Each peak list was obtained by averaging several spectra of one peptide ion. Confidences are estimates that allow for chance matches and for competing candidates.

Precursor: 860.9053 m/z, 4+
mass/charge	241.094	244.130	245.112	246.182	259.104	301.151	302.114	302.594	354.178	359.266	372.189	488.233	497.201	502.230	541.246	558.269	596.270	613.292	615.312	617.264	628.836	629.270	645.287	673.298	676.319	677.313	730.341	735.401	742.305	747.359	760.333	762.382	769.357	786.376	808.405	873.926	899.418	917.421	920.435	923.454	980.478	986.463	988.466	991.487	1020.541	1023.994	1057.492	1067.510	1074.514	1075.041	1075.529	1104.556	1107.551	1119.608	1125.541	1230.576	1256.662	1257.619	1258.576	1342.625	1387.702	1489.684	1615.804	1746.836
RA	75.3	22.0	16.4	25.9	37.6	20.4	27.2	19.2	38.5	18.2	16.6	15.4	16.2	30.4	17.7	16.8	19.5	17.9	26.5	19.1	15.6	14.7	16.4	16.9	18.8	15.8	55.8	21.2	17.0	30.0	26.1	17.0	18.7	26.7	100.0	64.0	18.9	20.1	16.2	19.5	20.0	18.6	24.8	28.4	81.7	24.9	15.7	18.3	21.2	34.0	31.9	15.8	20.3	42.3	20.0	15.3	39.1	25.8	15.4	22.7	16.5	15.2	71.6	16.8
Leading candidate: NGSLWDLMSSTTTSNVMPMMHVGLDNFDLVK
Confidence: 99%
Monoisotopic mass: 3439.5921 Da | Share of listed intensity explained: 60% | Backbone bonds with an ion: 19 of 30 | Source protein: Malate:quinone oxidoreductase (mqo, P33940) | Species: Escherichia coli
Annotated peaks:
mz,ion
241.094,b3-H2O+
246.182,y2+
259.104,b3+
301.151,int(SNV)
302.114,int(WD)
354.178,b4-H2O+
359.266,y3+
372.189,b4+
497.201,int(PMMH)
502.230,int(SLWD)
541.246,b5-NH3+
558.269,b5+
596.270,int(PMMHV)
628.836,y11++
673.298,b6+
735.401,y6+
769.357,b7-NH3+
786.376,b7+
808.405,y14++
873.926,y15++
899.418,b8-H2O+
917.421,b8+
923.454,y16++
980.478,y17++
1020.541,y9+
1023.994,y18++
1074.514,y19++
1119.608,y10+
1256.662,y11+
1387.702,y12+
1615.804,y14+
1746.836,y15+

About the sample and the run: The analysed material came from Escherichia coli. Fragmentation was done with HCD.